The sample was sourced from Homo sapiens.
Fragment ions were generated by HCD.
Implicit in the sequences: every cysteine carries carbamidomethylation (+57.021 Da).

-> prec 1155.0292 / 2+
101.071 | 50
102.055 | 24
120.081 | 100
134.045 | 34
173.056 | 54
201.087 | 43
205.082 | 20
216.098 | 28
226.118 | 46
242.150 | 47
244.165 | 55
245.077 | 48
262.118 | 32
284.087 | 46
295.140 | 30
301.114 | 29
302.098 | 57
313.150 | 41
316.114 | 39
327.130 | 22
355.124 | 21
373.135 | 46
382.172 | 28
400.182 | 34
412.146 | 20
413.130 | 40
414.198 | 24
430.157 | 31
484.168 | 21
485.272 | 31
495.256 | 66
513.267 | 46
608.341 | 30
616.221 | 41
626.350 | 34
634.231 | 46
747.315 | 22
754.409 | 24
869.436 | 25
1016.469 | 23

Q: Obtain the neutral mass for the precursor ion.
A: 2308.044 Da, the result of (m/z minus 1.00728) times 2.

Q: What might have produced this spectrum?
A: SPQSLLQDM(ox)LATGGFLQGDEAD
Match probability: 99%

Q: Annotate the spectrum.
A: [(101.071, "Imm-Q"), (102.055, "Imm-E"), (120.081, "Imm-F"), (134.045, "y1"), (173.056, "internal-GD"), (201.087, "internal-EA"), (205.082, "y2"), (216.098, "internal-QS"), (226.118, "internal-PQ"), (242.150, "internal-LQ"), (245.077, "internal-DE"), (262.118, "internal-GGF"), (284.087, "internal-GDE-H2O"), (295.140, "b3-H2O"), (301.114, "internal-QGD"), (302.098, "internal-GDE"), (313.150, "b3"), (316.114, "y3-H2O"), (373.135, "internal-GDEA"), (382.172, "b4-H2O"), (400.182, "b4"), (414.198, "internal-LQGD"), (430.157, "internal-QGDE"), (485.272, "a5"), (495.256, "b5-H2O"), (513.267, "b5"), (608.341, "b6-H2O"), (616.221, "y6-H2O"), (626.350, "b6"), (634.231, "y6"), (747.315, "y7"), (754.409, "b7"), (869.436, "b8"), (1016.469, "b9")]

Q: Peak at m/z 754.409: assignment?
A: m/z 754.409: b7, the first 7 residues (SPQSLLQ), charge 1+.

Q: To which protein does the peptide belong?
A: Integrator complex assembly factor BRAT1 (BRAT1, Q6PJG6), residues 798 to 819.

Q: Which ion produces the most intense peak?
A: The ion Imm-F accounts for m/z 120.081: the immonium ion of phenylalanine.

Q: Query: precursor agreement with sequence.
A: m/z (calc) = 1155.0337; error = -3.9 ppm.